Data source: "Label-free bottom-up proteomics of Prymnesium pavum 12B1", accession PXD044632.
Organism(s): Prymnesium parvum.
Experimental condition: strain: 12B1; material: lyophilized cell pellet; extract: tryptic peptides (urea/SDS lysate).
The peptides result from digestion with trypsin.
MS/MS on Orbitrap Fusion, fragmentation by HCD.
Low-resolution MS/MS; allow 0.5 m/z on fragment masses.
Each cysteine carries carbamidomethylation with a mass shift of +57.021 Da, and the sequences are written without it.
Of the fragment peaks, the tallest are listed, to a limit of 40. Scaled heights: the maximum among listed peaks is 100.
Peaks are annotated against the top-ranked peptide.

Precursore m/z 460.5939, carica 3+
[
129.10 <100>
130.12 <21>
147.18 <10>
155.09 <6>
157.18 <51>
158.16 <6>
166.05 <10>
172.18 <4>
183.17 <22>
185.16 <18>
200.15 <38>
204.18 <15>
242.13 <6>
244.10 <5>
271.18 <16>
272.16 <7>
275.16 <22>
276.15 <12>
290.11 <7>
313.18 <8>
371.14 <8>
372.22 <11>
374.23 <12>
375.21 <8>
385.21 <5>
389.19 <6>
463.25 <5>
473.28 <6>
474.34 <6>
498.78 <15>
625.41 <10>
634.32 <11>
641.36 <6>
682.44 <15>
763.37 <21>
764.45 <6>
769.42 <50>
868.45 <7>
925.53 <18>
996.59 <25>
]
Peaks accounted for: 147.18 y1 +K | 204.18 y2 +G | 275.16 y3 +A | 372.22 y4 +P | 625.41 y6 +PR | 313.18 y6++ | 682.44 y7 +G | 769.42 y8 +S | 385.21 y8++ | 868.45 y9 +V | 925.53 y10 +G | 463.25 y10++ | 996.59 y11 +A | 498.78 y11++ | 200.15 b2 +AQ | 271.18 b3 +A | 129.10 y1-H2O | 183.17 b2-NH3 | 172.18 a2
Peptide: AQAIAGVSGPRPAGK
Estimated confidence: firm
Close rivals: n/a
Modifications: none; Precursor error: -6.0 ppm; Bond coverage: 12 of 14; Source protein: Nucleoside-diphosphate kinase (AB1Y20_013853, A0AB34IGK2); Protein positions: 222-236